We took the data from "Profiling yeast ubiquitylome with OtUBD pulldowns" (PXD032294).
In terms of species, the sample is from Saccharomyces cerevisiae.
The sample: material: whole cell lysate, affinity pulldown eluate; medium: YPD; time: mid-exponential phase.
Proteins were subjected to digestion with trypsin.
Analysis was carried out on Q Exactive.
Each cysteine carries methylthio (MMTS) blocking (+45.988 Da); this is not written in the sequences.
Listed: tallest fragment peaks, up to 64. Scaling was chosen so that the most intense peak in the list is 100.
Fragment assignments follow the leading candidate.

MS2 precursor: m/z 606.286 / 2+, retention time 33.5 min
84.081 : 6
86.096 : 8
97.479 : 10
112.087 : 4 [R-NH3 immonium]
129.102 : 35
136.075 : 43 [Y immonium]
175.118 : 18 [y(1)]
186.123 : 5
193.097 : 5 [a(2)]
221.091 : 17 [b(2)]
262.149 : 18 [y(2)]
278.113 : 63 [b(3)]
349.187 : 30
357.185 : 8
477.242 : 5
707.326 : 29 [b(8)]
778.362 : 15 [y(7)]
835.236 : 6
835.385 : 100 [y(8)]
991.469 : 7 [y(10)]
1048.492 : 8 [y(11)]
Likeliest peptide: YGGVGATTNESR
Reliability: almost certain, 99%
Could also be: none
Modified residues: none
Chemical formula: C49H78N16O20
Calculated monoisotopic mass: 1210.5578 Da
Intensity explained: 74%
Backbone bonds with an ion: 8 of 11
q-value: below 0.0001
Protein: Dynamin-related protein DNM1 (DNM1, P54861)
Protein's organism: Saccharomyces cerevisiae
Precursor neutral mass: 1210.557 Da
Order taken from the database: A6-T8, N9-E10